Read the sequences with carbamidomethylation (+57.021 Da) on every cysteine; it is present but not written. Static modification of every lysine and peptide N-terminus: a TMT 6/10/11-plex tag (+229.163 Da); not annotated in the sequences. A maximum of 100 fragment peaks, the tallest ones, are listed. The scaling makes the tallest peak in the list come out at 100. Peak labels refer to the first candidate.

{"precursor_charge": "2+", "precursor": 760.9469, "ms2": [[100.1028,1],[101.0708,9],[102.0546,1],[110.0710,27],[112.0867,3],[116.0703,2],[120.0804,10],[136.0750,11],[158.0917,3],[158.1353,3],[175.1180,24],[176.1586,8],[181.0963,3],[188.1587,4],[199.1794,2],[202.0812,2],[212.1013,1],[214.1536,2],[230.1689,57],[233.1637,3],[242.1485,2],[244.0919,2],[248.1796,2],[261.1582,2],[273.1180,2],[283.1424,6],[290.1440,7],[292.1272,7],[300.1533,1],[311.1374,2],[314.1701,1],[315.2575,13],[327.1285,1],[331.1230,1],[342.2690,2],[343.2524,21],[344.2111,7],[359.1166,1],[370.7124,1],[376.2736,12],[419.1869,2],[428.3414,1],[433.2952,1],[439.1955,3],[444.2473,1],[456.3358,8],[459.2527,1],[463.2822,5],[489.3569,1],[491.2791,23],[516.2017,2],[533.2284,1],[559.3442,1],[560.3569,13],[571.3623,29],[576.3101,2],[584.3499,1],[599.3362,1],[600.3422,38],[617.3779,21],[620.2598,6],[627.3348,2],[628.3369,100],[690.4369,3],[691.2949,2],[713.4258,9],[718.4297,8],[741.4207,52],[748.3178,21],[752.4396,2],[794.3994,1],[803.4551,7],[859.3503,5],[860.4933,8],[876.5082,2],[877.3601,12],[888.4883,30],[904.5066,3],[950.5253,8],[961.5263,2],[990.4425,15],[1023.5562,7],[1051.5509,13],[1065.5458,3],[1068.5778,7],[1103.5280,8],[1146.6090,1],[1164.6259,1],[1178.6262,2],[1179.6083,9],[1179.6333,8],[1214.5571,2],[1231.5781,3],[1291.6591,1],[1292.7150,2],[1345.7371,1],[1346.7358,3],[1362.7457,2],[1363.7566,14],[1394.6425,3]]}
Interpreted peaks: F immonium 120.0804, intact tag 230.1689, a1 315.2575, b1 343.2524, y1 376.2736, a2 428.3414, b2 456.3358, y3 560.3569, b3 571.3623, y4 617.3779, a4 690.4369, b4 718.4297, y5 803.4551, a5 876.5082, b5 904.5066, y6 950.5253, b6 961.5263, y7 1065.5458, y8 1178.6262
ID: ILDFWGPSK
Reliability: 99%
Modified residues: only the fixed ones; Elemental formula: C68[13C]8H115N13[15N]2O17; Calculated mass: 1519.8804 Da; Mass error: -0.8 ppm; Intensity explained: 27%; Cleavages seen: 7 of 8; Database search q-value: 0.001; Neutral mass: 1519.879 Da; Order not fixed by the main ion series: P7-S8

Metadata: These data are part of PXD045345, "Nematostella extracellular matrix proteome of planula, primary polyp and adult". The material is from Nematostella vectensis. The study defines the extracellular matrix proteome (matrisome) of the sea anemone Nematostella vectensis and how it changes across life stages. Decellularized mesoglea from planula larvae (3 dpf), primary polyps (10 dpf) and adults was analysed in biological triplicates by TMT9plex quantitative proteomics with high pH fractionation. Sample conditions: material: decellularized mesoglea (extracellular matrix). Proteins were proteolysed with trypsin. Recorded on Q Exactive.